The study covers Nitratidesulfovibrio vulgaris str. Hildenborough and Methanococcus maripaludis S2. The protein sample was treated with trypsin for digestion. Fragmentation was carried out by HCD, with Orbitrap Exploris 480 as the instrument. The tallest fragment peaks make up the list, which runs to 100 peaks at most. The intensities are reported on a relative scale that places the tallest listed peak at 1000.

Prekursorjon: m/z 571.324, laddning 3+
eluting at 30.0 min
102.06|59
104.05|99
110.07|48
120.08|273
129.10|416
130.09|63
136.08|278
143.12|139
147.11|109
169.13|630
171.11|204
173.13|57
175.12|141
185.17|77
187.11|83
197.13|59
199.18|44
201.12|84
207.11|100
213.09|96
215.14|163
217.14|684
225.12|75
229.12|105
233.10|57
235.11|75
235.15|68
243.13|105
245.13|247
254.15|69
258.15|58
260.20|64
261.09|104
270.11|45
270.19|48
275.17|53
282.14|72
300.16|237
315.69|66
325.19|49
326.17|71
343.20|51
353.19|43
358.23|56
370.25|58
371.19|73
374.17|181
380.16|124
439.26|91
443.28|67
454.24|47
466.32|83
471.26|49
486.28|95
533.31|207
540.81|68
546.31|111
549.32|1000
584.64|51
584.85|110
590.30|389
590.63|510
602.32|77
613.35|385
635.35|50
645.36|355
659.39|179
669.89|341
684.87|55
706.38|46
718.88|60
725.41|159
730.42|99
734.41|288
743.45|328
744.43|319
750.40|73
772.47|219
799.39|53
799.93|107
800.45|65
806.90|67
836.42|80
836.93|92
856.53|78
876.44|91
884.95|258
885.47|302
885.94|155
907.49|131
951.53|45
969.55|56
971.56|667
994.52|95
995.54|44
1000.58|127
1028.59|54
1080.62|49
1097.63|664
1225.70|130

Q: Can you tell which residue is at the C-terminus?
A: Lysine (K)

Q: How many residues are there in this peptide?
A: Peptide length = 15 residues.

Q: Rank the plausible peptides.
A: LMELGAPDIIIRNEK
Confidence: secure

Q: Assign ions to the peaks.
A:
549.32 y9++
217.14 a2
1097.63 y9
129.10 y1-H2O
613.35 y11++
669.89 y12++
734.41 y13++
245.13 b2
300.16 internal ELG
772.47 y6
374.17 b3
659.39 y5
725.41 y13-H2O++
1225.70 y11
1000.58 y8
546.31 y4
584.85 y10++
147.11 y1
799.93 y14++
104.05 imm. M
439.26 internal PDII
282.14 internal ELG-H2O
326.17 internal PDI
540.81 y9-NH3++
443.28 y7++
130.09 y1-NH3
102.06 imm. E
258.15 y2-H2O
1080.62 y9-NH3

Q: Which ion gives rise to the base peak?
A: m/z 549.32 is y9++: the last 9 residues (PDIIIRNEK), charge 2+.